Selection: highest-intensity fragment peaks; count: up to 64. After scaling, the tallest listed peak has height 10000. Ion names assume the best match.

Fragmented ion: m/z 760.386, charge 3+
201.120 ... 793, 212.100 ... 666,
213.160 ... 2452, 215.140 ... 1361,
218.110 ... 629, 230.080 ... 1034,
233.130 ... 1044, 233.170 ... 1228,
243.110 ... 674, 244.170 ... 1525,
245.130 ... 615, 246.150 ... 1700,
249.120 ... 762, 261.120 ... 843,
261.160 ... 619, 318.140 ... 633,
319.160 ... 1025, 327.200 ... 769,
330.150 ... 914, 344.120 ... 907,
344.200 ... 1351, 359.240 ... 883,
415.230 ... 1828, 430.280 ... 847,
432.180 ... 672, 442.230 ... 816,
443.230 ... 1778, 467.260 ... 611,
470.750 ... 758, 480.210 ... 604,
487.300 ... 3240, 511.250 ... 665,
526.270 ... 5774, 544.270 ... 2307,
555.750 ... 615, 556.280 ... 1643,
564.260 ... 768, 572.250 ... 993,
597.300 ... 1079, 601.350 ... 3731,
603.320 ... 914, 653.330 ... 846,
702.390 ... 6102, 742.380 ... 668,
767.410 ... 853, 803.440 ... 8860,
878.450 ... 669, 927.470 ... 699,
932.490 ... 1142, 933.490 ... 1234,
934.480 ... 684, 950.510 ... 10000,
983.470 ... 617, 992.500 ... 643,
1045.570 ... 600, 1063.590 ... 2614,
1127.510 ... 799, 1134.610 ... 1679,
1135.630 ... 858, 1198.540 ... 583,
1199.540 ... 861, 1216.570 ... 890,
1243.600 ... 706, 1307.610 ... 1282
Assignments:
| m/z | ion |
|---|---|
| 359.240 | y3 +IAR |
| 430.280 | y4 +A |
| 487.300 | y5 +G |
| 601.350 | y6 +N |
| 702.390 | y7 +T |
| 803.440 | y8 +T |
| 950.510 | y9 +F |
| 1063.590 | y10 +I |
| 1134.610 | y11 +A |
| 213.160 | b2 +IV |
| 327.200 | b3 +N |
| 442.230 | b4 +D |
| 556.280 | b5 +N |
| 653.330 | b6 +P |
| 1216.570 | b12 |
| 932.490 | y9-H2O |
| 933.490 | y9-NH3 |
| 1045.570 | y10-H2O |
| 1127.510 | b11-H2O |
| 1198.540 | b12-H2O |
| 1199.540 | b12-NH3 |
| 230.080 | internal ND |
| 243.110 | internal NGA |
| 261.160 | internal IF |
| 344.120 | internal NDN |
Assignment: IVNDNPYGNGTAIFTTNGAIAR
P(correct): 0.99
Modified residues: none
Monoisotopic mass: 2278.1342 Da
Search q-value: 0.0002
Source protein: Methylmalonate-semialdehyde/malonate-semialdehyde dehydrogenase [acylating], mitochondrial (Aldh6a1, Q02253)
Protein positions: 437-458
Taxon: Rattus norvegicus
Order not shown by the fragments: I1-V2, Y7-T11, I20-R22

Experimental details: The specimen is from Rattus norvegicus. Peptides were generated by digestion with trypsin. Which instrument? Q Exactive HF-X.